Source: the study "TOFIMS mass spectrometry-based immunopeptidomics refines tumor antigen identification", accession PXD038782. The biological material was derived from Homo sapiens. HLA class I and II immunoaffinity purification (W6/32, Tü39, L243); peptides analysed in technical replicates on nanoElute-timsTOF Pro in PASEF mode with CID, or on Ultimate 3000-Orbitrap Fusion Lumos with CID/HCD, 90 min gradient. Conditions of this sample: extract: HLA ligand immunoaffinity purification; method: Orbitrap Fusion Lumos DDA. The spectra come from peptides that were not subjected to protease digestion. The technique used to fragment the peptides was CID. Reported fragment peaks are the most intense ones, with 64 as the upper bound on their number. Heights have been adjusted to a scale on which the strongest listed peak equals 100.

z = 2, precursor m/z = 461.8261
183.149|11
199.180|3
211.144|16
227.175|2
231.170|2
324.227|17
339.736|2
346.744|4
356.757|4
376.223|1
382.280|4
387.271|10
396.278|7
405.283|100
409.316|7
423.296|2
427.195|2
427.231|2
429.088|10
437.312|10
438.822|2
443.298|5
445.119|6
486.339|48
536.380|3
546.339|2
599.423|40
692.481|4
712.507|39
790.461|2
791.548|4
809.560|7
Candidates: {"LPLLVRVI": "99%"}
PTMs: none; Molecular formula: C45H83N11O9; Precursor error: +0.1 ppm; Intensity explained: 90%; Protein's organism: Homo sapiens; Observed mass: 921.638 Da; Residues whose order the peaks leave open: none
Peak annotations:
231.170 y2+
387.271 y3+
486.339 y4+
599.423 y5+
712.507 y6+
356.757 y6++
809.560 y7+
405.283 y7++
211.144 b2+
324.227 b3+
437.312 b4+
536.380 b5+
692.481 b6+
346.744 b6++
791.548 b7+
396.278 b7++
183.149 a2+
409.316 a4+
199.180 internal LL-CO
227.175 internal LL
423.296 internal PLLV